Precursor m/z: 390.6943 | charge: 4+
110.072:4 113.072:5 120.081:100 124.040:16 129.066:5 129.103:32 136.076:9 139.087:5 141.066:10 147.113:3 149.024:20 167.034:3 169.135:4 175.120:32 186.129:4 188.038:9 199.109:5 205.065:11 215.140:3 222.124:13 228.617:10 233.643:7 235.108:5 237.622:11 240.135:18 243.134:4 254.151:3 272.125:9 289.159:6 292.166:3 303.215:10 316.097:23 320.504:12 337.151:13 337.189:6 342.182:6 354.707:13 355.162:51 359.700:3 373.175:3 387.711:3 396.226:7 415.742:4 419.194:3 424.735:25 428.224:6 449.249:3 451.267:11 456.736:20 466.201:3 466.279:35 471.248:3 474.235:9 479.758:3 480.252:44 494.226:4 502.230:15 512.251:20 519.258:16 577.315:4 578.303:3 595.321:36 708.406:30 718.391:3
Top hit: EKDFQGM[Oxidation]LEYKR, 99%
Molecular formula: C68H106N18O22S
Precursor error: +2.0 ppm
Intensity explained: 60%
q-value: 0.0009
From protein: Unconventional myosin-Va (Myo5a, Q99104)
Position in protein: 1468-1479
Fragment ions: {"immonium F": 120.081, "b3-H2O": 355.162, "y4": 595.321, "y3": 466.279, "y1": 175.120, "y5": 708.406, "y7-CH4SO^2": 424.735, "y7^2": 456.736, "y8-NH3^2": 512.251, "b2-H2O": 240.135, "KDFQ internal": 519.258, "b4-H2O": 502.230, "y5^2": 354.707, "GM[Oxidation] internal": 205.065, "y2": 303.215, "immonium Y": 136.076, "y3^2": 233.643, "y6-CH4SO^2": 396.226, "y4-H2O^2": 289.159, "y6^2": 428.224, "y4^3": 199.109, "y4-H2O": 577.315, "LE internal": 243.134, "y3-NH3": 449.249, "b3": 373.175, "LE-CO internal": 215.140, "YK internal": 292.166}

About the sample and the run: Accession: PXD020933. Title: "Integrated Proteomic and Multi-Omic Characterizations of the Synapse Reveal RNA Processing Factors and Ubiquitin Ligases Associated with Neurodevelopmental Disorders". The study's record names Homo sapiens and Mus musculus. Experimental condition: material: cortex; genotype: wild type; treatment: immunoprecipitation with anti-CUL3; time: adult; extract: immunoprecipitate. Cleaved with trypsin. Spectra were acquired by HCD fragmentation; the instrument was Q Exactive.